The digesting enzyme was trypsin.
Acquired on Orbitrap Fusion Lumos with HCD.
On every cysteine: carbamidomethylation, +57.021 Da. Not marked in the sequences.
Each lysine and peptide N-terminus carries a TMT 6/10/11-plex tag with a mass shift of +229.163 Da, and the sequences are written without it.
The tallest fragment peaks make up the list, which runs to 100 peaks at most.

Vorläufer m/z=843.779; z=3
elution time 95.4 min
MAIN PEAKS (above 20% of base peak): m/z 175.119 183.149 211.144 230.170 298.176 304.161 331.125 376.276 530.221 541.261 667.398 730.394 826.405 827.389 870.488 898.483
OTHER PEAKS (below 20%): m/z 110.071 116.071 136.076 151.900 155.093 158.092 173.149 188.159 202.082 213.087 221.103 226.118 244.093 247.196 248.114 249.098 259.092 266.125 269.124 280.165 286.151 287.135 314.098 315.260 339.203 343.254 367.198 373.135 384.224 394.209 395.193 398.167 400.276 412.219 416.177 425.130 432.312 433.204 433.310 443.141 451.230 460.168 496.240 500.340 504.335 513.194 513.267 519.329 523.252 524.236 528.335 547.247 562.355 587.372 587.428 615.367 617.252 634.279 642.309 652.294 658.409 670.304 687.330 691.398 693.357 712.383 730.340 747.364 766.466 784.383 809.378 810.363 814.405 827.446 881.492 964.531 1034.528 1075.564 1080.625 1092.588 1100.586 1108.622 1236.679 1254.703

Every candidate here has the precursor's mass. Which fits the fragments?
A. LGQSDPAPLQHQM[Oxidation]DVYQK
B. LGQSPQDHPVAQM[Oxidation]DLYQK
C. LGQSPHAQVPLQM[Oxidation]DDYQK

A (LGQSDPAPLQHQM[Oxidation]DVYQK).

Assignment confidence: 99%
Annotation:
* 110.07 = immonium H
* 136.08 = immonium Y
* 230.17 = cleaved tag
* 315.26 = a1
* 331.13 = int QSD
* 339.20 = int PLQ
* 343.25 = b1
* 376.28 = y1
* 400.28 = b2
* 500.34 = a3
* 504.34 = y2
* 528.34 = b3
* 587.37 = a4
* 615.37 = b4
* 667.40 = y3
* 712.38 = b5-H2O
* 730.39 = b5
* 766.47 = y4
* 827.45 = b6
* 870.49 = a7
* 881.49 = y5
* 898.48 = b7
* 964.53 = y6-CH4SO
* 1080.63 = a9
* 1092.59 = y7-CH4SO
* 1108.62 = b9
* 1236.68 = b10